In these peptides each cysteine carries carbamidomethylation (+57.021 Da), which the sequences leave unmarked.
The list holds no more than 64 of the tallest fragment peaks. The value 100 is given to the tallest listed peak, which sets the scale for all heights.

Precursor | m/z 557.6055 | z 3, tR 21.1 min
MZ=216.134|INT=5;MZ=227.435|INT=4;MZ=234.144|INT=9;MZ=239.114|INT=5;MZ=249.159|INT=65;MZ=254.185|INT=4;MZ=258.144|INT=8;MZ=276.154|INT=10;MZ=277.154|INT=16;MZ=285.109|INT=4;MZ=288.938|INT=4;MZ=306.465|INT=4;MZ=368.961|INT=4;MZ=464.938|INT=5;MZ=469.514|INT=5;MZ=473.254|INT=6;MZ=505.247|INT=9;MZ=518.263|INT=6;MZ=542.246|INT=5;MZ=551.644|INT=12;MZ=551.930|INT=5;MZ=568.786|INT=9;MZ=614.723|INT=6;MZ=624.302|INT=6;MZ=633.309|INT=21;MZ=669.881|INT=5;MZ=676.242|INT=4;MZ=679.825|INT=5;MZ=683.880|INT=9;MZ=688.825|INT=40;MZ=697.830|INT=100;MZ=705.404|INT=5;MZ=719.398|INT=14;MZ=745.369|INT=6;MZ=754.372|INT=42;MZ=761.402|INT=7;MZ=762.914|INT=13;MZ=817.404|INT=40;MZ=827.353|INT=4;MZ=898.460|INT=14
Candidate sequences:
1. YLEETHHKVEEEK: confident
Modified residues: none | Chemical formula: C73H111N19O26 | Calculated monoisotopic mass: 1669.7948 Da | Error: -0.1 ppm | Explained intensity: 66% | Cleavages seen: 8 of 12 | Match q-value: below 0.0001 | Protein: Putative mitochondrion protein (CTHT_0058180, G0SCR7) | Species: Chaetomium thermophilum | Residues the ladder does not order: V9-E11, E12-K13
Peak labels:
276.154  y2 +EK
633.309  y5 +VEE
761.402  y6 +K
898.460  y7 +H
518.263  y8++ +H
568.786  y9++ +T
697.830  y11++ +EE
754.372  y12++ +L
277.154  b2 +YL
258.144  y2-H2O
624.302  y10-H2O++
688.825  y11-H2O++
745.369  y12-H2O++
249.159  a2
551.930  precursor-NH3+++
239.114  internal TH

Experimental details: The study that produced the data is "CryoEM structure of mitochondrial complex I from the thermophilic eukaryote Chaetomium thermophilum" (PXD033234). The biological material was derived from Thermochaetoides thermophila. Experimental condition: material: purified mitochondrial complex I. The sample was digested using trypsin. Measured on Orbitrap Fusion Lumos (HCD).